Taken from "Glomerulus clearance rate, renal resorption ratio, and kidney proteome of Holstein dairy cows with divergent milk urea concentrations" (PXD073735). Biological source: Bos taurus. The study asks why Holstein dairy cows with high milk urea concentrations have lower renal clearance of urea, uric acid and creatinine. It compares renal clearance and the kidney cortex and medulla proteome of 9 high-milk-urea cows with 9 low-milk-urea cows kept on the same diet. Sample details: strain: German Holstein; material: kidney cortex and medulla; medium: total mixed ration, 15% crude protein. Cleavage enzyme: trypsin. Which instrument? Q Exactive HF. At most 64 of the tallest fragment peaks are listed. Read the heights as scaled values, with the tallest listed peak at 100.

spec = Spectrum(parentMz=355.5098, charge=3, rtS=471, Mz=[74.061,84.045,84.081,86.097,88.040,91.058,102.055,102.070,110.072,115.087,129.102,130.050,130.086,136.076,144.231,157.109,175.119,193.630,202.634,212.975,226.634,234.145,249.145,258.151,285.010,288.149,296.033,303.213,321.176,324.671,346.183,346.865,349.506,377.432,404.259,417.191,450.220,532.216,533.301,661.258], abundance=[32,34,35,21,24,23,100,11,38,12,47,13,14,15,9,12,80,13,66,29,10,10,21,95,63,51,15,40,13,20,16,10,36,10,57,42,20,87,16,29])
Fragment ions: immonium T at 74.061; immonium E-H2O at 84.045; immonium K-NH3 at 84.081; immonium D at 88.040; immonium E at 102.055; y1-H2O at 157.109; y1 at 175.119; y3-H2O(2+) at 193.630; y3(2+) at 202.634; y4-H2O(2+) at 258.151; b2 at 288.149; y2 at 303.213; y5(2+) at 324.671; parent-H2O(3+) at 349.506; y3 at 404.259; b3 at 417.191; b4 at 532.216; y4 at 533.301; b5 at 661.258
Peptide: RMEDETKR
Confidence: very high
Mods: none
Formula: C41H73N15O16S
Calculated mass: 1063.5080 Da
Error: -0.4 ppm
Intensity explained: 67%
Protein match: Phosphatidylinositol transfer protein alpha isoform (PITPNA, Q2HJ54)
Measured neutral mass: 1063.508 Da